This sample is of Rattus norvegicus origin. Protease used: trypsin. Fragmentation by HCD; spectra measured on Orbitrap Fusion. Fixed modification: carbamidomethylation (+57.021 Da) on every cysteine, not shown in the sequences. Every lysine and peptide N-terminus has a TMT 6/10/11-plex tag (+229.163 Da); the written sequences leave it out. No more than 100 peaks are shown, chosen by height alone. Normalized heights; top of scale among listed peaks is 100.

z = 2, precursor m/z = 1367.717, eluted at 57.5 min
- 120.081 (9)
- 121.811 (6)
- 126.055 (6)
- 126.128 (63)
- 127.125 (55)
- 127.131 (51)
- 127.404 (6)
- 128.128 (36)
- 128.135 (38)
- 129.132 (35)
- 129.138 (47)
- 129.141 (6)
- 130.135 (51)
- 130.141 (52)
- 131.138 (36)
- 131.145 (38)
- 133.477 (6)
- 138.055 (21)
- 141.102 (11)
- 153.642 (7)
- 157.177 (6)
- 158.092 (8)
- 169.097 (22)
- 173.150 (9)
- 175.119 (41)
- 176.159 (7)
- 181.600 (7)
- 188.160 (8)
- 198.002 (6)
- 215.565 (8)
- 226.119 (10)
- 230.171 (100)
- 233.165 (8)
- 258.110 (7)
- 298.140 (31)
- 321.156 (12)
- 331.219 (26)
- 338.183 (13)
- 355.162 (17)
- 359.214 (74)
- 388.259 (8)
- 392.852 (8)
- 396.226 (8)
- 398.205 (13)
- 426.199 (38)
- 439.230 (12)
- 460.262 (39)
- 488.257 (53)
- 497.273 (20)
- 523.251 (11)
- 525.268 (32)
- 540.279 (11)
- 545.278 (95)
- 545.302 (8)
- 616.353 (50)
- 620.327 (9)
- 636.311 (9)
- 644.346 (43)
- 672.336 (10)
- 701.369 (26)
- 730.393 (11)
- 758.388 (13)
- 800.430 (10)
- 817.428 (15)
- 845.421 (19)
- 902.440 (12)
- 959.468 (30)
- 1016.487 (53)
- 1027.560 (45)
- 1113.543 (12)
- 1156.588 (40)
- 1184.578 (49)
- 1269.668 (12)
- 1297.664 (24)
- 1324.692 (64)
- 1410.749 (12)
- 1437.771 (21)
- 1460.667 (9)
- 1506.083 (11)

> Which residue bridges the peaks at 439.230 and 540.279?
That is a gap of 101.049, so it matches threonine (T) (residue mass 101.048).

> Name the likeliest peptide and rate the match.
EEGVGGSGGGPALLPAEGAVFLTTYR
P(correct): 99%

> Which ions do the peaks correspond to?
whole tag 230.171, b3 545.278, b1 359.214, y12 1324.692, reporter ion 126.128, reporter ion 127.125, b2 488.257, b10 1016.487, reporter ion 130.141, reporter ion 127.131, reporter ion 130.135, a4 616.353, b12 1184.578, reporter ion 129.138, y9 1027.560, b4 644.346, y1 175.119, a12 1156.588, a2 460.262, internal PAEGA 426.199, reporter ion 131.145, reporter ion 128.135, reporter ion 128.128, reporter ion 131.138, reporter ion 129.132, internal PAEGAV 525.268, internal PAE 298.140, b9 959.468, b5 701.369, a1 331.219, b13 1297.664, internal PA 169.097, y13 1437.771, b7 845.421, internal PAEG 355.162, a7 817.428, b6 758.388, y2 338.183, b8 902.440, a13 1269.668, y3 439.230, b14 1410.749, y2-17 321.156, b11 1113.543, y4-17 523.251, a6 730.393, y4 540.279, internal PA-28 141.102, y6 800.430, internal GPA 226.119, imm. F 120.081, y1-17 158.092, internal AEG 258.110, reporter ion 129.141

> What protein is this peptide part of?
SET binding factor 1 (Sbf1, M0RAP5), residues 910 to 935; number of other genes with the same peptide: 1.

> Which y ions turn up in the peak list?
y1, y2, y3, y4, y6, y9, y12 and y13.

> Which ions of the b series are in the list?
b1, b2, b3, b4, b5, b6, b7, b8, b9, b10, b11, b12, b13 and b14.